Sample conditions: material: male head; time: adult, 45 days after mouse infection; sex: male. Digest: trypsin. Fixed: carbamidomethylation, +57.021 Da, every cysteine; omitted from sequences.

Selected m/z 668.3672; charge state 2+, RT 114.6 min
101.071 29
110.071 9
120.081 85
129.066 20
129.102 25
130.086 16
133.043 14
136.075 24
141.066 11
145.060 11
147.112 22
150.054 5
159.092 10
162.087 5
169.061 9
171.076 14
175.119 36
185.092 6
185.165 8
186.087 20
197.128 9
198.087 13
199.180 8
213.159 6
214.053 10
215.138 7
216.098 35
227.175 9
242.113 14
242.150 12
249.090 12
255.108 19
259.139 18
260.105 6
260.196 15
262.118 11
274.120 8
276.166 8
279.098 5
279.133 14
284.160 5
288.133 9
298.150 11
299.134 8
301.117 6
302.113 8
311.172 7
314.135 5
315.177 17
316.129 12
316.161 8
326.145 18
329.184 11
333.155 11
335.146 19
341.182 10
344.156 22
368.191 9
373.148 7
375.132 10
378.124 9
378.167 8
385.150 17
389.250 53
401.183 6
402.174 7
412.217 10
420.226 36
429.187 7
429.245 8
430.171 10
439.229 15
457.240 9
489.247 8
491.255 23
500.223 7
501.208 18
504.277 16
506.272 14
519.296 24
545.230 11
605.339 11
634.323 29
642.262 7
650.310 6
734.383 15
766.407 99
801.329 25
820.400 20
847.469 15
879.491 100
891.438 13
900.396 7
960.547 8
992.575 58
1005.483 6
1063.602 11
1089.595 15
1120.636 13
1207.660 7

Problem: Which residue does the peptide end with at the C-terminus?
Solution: Arginine [R].

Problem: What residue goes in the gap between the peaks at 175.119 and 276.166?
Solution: Here the gap is 101.047, a match for threonine (T) with its residue mass of 101.048.

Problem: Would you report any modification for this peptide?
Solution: Modifications to report: none.

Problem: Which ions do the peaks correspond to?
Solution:
mz,ion
175.119,y1+
276.166,y2+
389.250,y3+
504.277,y4+
766.407,y6+
879.491,y7+
992.575,y8+
1063.602,y9+
1120.636,y10+
1207.660,y11+
129.066,b2+
216.098,b3+
344.156,b5+
457.240,b6+
259.139,y2-NH3+
650.310,y5-NH3+
198.087,b3-H2O+
255.108,b4-H2O+
326.145,b5-H2O+
439.229,b6-H2O+
101.071,a2+
316.161,a5+
429.245,a6+
242.150,GAL internal
329.184,SGAL internal
378.167,VYD internal
136.075,immonium Y

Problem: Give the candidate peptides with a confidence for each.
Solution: GASGALLVYDITR, probability 99%
Probable second peptide in the scan: QGFNAWDVCLK/2 at m/z 669.32, with y1+ 147.112, b2+ 186.087, y2+ 260.196, b3+ 333.155, y3+ 420.226, y4+ 519.296, y5+ 634.323, y6+ 820.400, y7+ 891.438, y8+ 1005.483